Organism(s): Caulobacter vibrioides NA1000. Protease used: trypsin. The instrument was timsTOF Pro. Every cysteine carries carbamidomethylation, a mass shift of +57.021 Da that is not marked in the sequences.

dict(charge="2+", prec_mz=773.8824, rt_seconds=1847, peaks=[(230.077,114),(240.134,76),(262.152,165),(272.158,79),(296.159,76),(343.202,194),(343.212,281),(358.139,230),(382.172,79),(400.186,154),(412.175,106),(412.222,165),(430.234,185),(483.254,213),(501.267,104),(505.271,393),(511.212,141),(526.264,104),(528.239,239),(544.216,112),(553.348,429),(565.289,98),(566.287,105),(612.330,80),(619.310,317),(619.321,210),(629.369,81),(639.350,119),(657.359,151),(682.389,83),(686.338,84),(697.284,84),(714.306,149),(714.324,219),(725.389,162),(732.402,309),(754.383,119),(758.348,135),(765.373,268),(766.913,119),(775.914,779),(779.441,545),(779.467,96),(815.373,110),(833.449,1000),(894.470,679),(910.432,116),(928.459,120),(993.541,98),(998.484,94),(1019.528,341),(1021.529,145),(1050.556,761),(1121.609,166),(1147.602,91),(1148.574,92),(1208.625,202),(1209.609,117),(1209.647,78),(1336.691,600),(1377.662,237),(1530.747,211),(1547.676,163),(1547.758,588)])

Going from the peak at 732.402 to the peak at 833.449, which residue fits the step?
The distance between the peaks is 101.047, which fits the residue mass of threonine (T), 101.048.

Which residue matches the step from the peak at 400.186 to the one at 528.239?
Between the peaks lies a gap of 128.053, matching glutamine (Q), for which the residue mass is 128.059.

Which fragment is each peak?
262.152 -> y2, 505.271 -> y5, 619.310 -> y6, 732.402 -> y7, 833.449 -> y8, 1019.528 -> y9, 1147.602 -> y10, 400.186 -> b4, 528.239 -> b5, 714.324 -> b6, 815.373 -> b7, 928.459 -> b8, 343.212 -> y3-H2O, 430.234 -> y4-H2O, 501.267 -> y9-H2O++, 565.289 -> y10-H2O++, 382.172 -> b4-H2O, 511.212 -> b5-NH3, 697.284 -> b6-NH3, 910.432 -> b8-H2O, 765.373 -> parent-NH3++, 358.139 -> int. NDQ, 544.216 -> int. NDQW

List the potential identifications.
  AVNDQWTLNGSVSR: very high